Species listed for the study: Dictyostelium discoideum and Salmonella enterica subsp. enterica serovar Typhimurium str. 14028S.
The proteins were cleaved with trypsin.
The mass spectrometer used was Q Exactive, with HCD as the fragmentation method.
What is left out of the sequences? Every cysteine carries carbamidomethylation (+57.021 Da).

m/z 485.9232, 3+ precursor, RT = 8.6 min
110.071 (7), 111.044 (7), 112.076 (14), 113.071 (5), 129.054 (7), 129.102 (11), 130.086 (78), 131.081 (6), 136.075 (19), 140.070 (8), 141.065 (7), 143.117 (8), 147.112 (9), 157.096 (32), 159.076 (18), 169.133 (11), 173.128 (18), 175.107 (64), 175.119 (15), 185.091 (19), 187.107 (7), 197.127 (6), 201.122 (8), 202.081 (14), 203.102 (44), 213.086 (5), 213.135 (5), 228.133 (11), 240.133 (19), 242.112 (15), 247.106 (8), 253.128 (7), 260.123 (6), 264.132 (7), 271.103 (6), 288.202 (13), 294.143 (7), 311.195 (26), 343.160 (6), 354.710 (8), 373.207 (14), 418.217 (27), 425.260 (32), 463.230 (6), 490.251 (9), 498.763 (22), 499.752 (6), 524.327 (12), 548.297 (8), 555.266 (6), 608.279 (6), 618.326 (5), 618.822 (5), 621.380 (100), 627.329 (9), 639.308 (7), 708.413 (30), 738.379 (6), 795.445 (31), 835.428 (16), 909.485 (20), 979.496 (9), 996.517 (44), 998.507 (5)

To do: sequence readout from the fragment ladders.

Since the precursor at m/z 485.9232 has charge 3+, its neutral mass is 1454.748 Da.

y series | from C-terminus | start H2O + H+ (19.018):
y1 175.119: +156.101 = R
y2 288.202: +113.083 = L/I
y3 425.260: +137.058 = H
y4 524.327: +99.067 = V
y5 621.380: +97.053 = P
y6 708.413: +87.033 = S
y7 795.445: +87.032 = S
y8 909.485: +114.040 = N
y9 996.517: +87.032 = S
Beyond the last y ion, up to the whole peptide (MH+): 459.24 = a gap, not read here

Reading from the N-terminal end, the b series starts at a proton (1.007):
b2 203.102: +202.095 = a gap that fits A + M, or T + T (order open)
b3 260.123: +57.021 = G

Joining the ladders at b 260.123 and y 996.517: 200.12 = a gap that fits L/I + S, or T + V (order open)

Result: (202.095 Da)G(200.12 Da)SNSSPVHLR, incomplete where a mass is shown. Each L may be isoleucine.

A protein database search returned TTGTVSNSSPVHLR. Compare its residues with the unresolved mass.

The gap of 202.095 is TT, calculated 202.095.
The gap of 200.12 is TV, calculated 200.116.
Whole peptide: calculated 1454.748 Da, measured 1454.748.

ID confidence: 0.99
Interpreted peaks: immonium H (110.071) | internal TG-CO (131.081) | internal TG-H2O (141.065) | internal TG (159.076) | internal PV-CO (169.133) | internal TV-CO (173.128) | a2 (175.107) | y1 (175.119) | b2-H2O (185.091) | internal VS (187.107) | internal PV (197.127) | internal TV (201.122) | internal SN (202.081) | b2 (203.102) | y3++ (213.135) | b3-H2O (242.112) | b3 (260.123) | y2 (288.202) | y5++ (311.195) | b4-H2O (343.160) | y6++ (354.710) | y3 (425.260) | y9-NH3++ (490.251) | y9++ (498.763) | y4 (524.327) | y10++ (548.297) | y12-H2O++ (618.326) | y12-NH3++ (618.822) | y5 (621.380) | y12++ (627.329) | y6 (708.413) | y7 (795.445) | y8 (909.485) | y9-NH3 (979.496) | y9 (996.517)